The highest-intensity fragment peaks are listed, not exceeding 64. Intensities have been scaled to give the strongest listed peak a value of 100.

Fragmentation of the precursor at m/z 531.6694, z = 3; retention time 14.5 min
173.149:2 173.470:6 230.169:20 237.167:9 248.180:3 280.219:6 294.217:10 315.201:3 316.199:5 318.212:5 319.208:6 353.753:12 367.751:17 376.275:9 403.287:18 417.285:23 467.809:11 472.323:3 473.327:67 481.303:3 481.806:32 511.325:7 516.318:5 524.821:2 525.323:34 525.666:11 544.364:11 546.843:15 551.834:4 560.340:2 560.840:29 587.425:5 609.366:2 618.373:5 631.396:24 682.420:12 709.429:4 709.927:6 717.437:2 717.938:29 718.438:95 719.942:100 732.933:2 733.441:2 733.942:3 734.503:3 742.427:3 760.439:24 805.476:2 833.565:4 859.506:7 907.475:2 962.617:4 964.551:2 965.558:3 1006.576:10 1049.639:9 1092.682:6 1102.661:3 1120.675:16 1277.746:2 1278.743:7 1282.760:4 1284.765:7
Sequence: (tmt)-K(tmt)FVESAPK(tmt) - 99%
Formula: C66[13C]12H128N13[15N]3O18
Calculated mass: 1591.9906 Da
Precursor mass error: -2.7 ppm
Share of listed intensity explained: 50%
Cleavages seen: 7 of 7
Organism: Chaetomium thermophilum
Observed mass: 1591.986 Da
Residues the ladder does not order: none
Peak assignments:
whole tag 230.169
y2 2+ 237.167
b1 2+ 294.217
y4 2+ 316.199
b2 2+ 367.751
y1 376.275
b3 2+ 417.285
y2 473.327
b4 2+ 481.806
b5-H2O 2+ 516.318
b5 2+ 525.323
p-H2O 3+ 525.666
y3 544.364
b6-H2O 2+ 551.834
b6 2+ 560.840
b1 587.425
b7 2+ 609.366
y4 631.396
y5-H2O 742.427
y5 760.439
b3 833.565
y6 859.506
y7 1006.576
b5 1049.639
a6 1092.682
b6-H2O 1102.661
b6 1120.675

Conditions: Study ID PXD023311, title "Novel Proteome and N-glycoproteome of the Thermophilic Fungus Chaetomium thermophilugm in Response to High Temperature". The origin of the sample is Thermochaetoides thermophila. Proteolysis: trypsin. Measured on Q Exactive Plus (HCD).